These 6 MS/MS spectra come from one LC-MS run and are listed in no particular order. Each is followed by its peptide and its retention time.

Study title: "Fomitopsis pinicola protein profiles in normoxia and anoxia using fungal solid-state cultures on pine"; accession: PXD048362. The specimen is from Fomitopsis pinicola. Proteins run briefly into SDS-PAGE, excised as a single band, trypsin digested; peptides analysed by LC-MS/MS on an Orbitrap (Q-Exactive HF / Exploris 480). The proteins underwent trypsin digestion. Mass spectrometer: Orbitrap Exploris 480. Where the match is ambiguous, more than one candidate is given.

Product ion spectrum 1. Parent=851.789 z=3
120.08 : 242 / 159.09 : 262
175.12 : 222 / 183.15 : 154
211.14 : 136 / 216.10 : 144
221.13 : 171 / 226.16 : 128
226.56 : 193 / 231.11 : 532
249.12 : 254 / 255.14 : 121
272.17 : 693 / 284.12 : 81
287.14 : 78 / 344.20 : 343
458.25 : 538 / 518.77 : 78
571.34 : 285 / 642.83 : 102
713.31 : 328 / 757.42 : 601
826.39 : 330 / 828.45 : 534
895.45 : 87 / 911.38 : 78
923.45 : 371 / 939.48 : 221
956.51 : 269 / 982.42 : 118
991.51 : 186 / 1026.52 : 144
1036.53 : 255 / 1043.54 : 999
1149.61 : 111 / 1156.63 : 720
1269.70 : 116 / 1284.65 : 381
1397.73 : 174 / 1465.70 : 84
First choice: FTLPLPKEDNEIISQAWLWPR (99%)
Peak annotations:
120.08  imm. F
159.09  imm. W
175.12  y1
183.15  LP-CO internal
211.14  LP internal
216.10  SQ internal
221.13  a2
226.16  PK internal
231.11  b2-H2O
249.12  b2
255.14  y2-NH3
272.17  y2
287.14  SQA internal
344.20  b3-H2O
458.25  y3
571.34  y4
642.83  b11^2+
713.31  PKEDNE internal
757.42  y5
828.45  y6
939.48  y7-NH3
956.51  y7
991.51  y16^2+
1026.52  y8-NH3
1043.54  y8
1156.63  y9
1269.70  y10
1284.65  b11
1397.73  b12
RT: 98.3 min

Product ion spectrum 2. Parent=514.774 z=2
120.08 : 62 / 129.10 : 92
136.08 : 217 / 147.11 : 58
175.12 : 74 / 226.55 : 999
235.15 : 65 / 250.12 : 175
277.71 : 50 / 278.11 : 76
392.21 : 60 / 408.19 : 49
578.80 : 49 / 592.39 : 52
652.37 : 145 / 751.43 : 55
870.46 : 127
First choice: NYVLFSGTK (99%)
Peak annotations:
120.08  imm. F
129.10  y1-H2O
136.08  imm. Y
147.11  y1
250.12  a2
278.11  b2
392.21  y4
652.37  y6
751.43  y7
RT: 48.2 min

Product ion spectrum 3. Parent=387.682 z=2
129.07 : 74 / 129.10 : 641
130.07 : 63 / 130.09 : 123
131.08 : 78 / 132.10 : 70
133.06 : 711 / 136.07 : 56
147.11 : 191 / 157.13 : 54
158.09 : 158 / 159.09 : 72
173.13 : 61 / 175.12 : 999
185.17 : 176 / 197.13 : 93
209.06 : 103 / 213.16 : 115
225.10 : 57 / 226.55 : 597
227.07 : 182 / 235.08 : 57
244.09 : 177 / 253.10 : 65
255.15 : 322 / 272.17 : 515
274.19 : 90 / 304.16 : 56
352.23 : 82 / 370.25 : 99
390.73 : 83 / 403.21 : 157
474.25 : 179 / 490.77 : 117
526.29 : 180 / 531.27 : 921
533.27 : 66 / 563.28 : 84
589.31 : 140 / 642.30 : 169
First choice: DQGAMPR (99%)
Peak annotations:
129.07  GA internal
158.09  y1-NH3
175.12  y1
227.07  b2-NH3
244.09  b2
255.15  y2-NH3
272.17  y2
403.21  y3
474.25  y4
531.27  y5
642.30  y6-NH3
RT: 12.8 min

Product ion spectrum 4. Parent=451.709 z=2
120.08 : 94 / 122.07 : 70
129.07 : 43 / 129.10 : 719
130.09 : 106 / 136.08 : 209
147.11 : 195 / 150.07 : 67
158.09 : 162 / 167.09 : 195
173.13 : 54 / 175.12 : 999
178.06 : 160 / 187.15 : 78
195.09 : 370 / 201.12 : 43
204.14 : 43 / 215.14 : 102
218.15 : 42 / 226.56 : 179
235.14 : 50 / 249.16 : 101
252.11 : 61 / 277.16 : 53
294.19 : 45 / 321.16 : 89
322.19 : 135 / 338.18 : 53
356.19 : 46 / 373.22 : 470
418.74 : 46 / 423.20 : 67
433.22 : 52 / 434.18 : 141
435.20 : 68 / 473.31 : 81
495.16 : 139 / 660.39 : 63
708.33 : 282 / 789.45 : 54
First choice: GHGYDPTR (95%)
Peak annotations:
136.08  imm. Y
158.09  y1-NH3
167.09  a2
175.12  y1
195.09  b2
252.11  b3
356.19  y3-NH3
373.22  y3
423.20  y7^2+
708.33  y6
RT: 12.2 min

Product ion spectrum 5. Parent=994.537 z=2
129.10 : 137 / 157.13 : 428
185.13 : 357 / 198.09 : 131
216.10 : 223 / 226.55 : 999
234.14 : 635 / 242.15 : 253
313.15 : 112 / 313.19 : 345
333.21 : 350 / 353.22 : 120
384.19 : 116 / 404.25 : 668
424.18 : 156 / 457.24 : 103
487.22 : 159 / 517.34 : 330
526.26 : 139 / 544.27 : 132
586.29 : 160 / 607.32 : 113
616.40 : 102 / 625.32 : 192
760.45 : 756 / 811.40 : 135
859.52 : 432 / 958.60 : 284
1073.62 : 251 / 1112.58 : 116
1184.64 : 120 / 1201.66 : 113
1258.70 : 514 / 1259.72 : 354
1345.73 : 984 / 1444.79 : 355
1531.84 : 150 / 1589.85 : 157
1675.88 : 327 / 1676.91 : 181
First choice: ALQSGSVSGQDVVGSVIAVSK (99%)
Peak annotations:
129.10  y1-H2O
157.13  a2
185.13  b2
198.09  QS-H2O internal
216.10  QS internal
234.14  y2
242.15  LQ internal
313.19  b3
333.21  y3
404.25  y4
457.24  b5
517.34  y5
526.26  b6-H2O
544.27  b6
616.40  y6
625.32  b7-H2O
760.45  y8
859.52  y9
958.60  y10
1073.62  y11
1184.64  y12-NH3
1201.66  y12
1258.70  y13
1345.73  y14
1444.79  y15
1531.84  y16
1675.88  y18
RT: 68.9 min

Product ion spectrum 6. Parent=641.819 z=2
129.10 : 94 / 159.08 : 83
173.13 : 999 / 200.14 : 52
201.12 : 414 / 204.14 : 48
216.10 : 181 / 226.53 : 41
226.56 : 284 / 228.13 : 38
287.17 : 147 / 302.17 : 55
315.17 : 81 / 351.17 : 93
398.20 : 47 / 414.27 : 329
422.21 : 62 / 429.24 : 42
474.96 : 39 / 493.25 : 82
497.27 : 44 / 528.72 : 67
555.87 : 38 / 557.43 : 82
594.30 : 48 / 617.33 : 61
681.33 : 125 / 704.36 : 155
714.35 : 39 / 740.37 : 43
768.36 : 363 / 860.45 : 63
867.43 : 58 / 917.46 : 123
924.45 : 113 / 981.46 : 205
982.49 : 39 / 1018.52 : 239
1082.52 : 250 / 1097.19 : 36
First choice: TVTGGVSSTAAM[Oxidation]GK (99%)
Peak annotations:
129.10  y1-H2O
159.08  TG internal
173.13  a2
201.12  b2
204.14  y2
216.10  TGG internal
287.17  y3-CH4SO
302.17  b3
315.17  VTGG internal
351.17  y3
398.20  b5-H2O
422.21  y4
493.25  y5
497.27  b6-H2O
594.30  y6
617.33  y7-CH4SO
681.33  y7
704.36  y8-CH4SO
768.36  y8
860.45  y10-CH4SO
867.43  y9
924.45  y10
981.46  y11
1018.52  y12-CH4SO
1082.52  y12
RT: 15.2 min